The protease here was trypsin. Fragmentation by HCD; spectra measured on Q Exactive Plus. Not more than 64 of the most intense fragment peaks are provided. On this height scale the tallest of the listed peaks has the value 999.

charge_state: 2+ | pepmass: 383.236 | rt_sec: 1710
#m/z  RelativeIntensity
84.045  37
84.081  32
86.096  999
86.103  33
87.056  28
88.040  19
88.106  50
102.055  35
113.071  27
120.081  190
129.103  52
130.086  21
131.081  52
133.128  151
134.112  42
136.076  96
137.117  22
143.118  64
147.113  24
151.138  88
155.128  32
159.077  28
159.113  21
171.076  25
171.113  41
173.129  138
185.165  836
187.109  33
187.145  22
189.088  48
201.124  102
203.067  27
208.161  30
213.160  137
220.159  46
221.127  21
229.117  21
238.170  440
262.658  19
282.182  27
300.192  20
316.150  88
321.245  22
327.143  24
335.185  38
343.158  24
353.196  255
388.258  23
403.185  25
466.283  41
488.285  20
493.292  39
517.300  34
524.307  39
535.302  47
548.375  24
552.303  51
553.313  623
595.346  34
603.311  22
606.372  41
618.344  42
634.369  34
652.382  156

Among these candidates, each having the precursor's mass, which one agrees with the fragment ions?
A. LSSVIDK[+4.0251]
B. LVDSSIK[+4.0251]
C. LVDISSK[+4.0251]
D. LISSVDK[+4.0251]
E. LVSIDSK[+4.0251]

Answer: E
Matched fragment ions of the b and y series: 3 for A, 4 for B, 5 for C, 2 for D and 8 for E.

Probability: 99%
What each peak is:
y1 151.14
y2 238.17
y3 353.20
y4 466.28
y5 553.31
y6 652.38
b2 213.16
b3 300.19
y1-18 133.13
y1-17 134.11
y2-18 220.16
y3-18 335.19
y5-18 535.30
y6-18 634.37
b3-18 282.18
a2 185.17
internal VS-28 159.11
internal SI-28 173.13
internal VS 187.11
internal SI 201.12
internal DS 203.07
internal ID 229.12
internal SID 316.15
internal SIDS 403.19
immonium L/I 86.10
immonium D 88.04